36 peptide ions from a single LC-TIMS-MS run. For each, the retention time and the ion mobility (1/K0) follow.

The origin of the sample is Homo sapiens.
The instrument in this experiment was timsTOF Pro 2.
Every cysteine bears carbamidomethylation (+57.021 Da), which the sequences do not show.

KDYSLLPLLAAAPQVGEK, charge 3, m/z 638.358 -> 1/K0 0.865, RT 85.3 min
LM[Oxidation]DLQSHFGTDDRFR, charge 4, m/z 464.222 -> 1/K0 0.842, RT 52.8 min
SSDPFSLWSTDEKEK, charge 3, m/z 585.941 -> 1/K0 0.849, RT 66.7 min
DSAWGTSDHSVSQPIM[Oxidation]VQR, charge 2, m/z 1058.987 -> 1/K0 1.199, RT 55.5 min
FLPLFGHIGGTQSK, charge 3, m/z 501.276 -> 1/K0 0.797, RT 70.8 min
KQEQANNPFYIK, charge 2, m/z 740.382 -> 1/K0 1.042, RT 44.0 min
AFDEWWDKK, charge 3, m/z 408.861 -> 1/K0 0.728, RT 59.4 min
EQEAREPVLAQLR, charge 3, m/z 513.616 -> 1/K0 0.856, RT 50.7 min
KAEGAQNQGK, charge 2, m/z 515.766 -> 1/K0 0.831, RT 9.0 min
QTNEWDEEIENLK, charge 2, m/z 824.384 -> 1/K0 1.085, RT 68.9 min
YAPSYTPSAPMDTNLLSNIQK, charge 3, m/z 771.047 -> 1/K0 1.011, RT 80.1 min
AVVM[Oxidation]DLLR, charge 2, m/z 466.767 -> 1/K0 0.843, RT 57.6 min
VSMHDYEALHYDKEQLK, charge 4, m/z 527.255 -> 1/K0 0.824, RT 50.0 min
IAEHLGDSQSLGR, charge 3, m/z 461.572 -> 1/K0 0.787, RT 38.3 min
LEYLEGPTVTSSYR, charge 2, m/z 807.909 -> 1/K0 1.072, RT 63.2 min
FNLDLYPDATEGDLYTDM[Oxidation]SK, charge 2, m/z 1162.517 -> 1/K0 1.284, RT 84.6 min
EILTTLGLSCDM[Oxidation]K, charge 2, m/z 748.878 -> 1/K0 1.052, RT 68.9 min
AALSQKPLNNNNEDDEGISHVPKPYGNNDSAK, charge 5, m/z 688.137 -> 1/K0 0.968, RT 48.2 min
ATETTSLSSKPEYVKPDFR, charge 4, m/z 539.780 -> 1/K0 0.915, RT 49.9 min
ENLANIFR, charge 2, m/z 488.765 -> 1/K0 0.847, RT 64.1 min
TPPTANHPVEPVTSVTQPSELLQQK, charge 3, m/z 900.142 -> 1/K0 1.041, RT 65.9 min
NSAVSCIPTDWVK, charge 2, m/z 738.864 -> 1/K0 1.024, RT 68.7 min
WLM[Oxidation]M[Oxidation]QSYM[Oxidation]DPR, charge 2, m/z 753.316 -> 1/K0 1.025, RT 49.7 min
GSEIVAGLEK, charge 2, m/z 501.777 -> 1/K0 0.854, RT 47.9 min
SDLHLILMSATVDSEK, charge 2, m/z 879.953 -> 1/K0 1.137, RT 74.5 min
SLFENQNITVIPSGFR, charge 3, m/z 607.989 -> 1/K0 0.918, RT 85.2 min
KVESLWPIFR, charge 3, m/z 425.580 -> 1/K0 0.780, RT 75.7 min
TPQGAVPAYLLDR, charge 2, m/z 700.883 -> 1/K0 1.005, RT 66.3 min
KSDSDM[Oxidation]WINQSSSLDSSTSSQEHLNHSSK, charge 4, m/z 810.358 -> 1/K0 1.013, RT 44.5 min
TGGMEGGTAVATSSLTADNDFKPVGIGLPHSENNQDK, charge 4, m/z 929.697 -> 1/K0 1.092, RT 72.7 min
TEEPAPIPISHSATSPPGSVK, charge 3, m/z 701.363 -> 1/K0 0.944, RT 54.0 min
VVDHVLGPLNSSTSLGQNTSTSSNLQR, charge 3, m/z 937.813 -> 1/K0 1.059, RT 61.8 min
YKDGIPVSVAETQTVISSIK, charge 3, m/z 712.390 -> 1/K0 0.935, RT 78.0 min
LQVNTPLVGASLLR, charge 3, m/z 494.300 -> 1/K0 0.840, RT 81.2 min
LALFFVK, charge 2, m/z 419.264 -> 1/K0 0.791, RT 78.9 min
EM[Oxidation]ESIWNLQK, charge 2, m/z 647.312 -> 1/K0 0.968, RT 60.0 min